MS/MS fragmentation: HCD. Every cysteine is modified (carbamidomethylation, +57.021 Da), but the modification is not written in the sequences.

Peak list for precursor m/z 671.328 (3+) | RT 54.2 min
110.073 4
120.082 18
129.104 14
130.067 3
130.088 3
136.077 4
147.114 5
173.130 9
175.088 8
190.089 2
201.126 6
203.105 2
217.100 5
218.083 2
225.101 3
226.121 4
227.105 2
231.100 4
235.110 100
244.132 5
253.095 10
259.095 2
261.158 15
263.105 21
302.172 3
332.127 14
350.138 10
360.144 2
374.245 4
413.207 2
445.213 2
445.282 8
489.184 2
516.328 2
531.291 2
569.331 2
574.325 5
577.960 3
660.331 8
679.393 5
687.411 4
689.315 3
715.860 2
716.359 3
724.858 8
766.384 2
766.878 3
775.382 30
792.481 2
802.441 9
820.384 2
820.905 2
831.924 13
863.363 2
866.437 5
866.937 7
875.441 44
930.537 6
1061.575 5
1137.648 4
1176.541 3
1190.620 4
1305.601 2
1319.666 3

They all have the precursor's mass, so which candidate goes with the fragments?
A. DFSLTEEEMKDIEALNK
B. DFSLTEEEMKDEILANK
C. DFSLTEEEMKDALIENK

A, DFSLTEEEMKDIEALNK.

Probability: 0.99
Annotated peaks: 120.082 = Imm-F | 129.104 = y(1)-H2O | 130.088 = y(1)-NH3 | 147.114 = y(1) | 173.130 = SL-CO internal | 201.126 = SL internal | 203.105 = TE-CO internal | 231.100 = TE internal | 235.110 = a(2) | 244.132 = y(2)-NH3 | 259.095 = EE internal | 261.158 = y(2) | 263.105 = b(2) | 302.172 = SLT internal | 332.127 = b(3)-H2O | 350.138 = b(3) | 360.144 = TEE internal | 374.245 = y(3) | 445.213 = b(4)-H2O | 445.282 = y(4) | 489.184 = TEEE internal | 531.291 = y(9)(2+) | 574.325 = y(5) | 660.331 = y(11)(2+) | 687.411 = y(6) | 724.858 = y(12)(2+) | 766.384 = y(13)-H2O(2+) | 775.382 = y(13)(2+) | 802.441 = y(7) | 831.924 = y(14)(2+) | 866.437 = y(15)-H2O(2+) | 866.937 = y(15)-H2O(2+) M+1 | 875.441 = y(15)(2+) | 930.537 = y(8) | 1061.575 = y(9) | 1190.620 = y(10) | 1319.666 = y(11)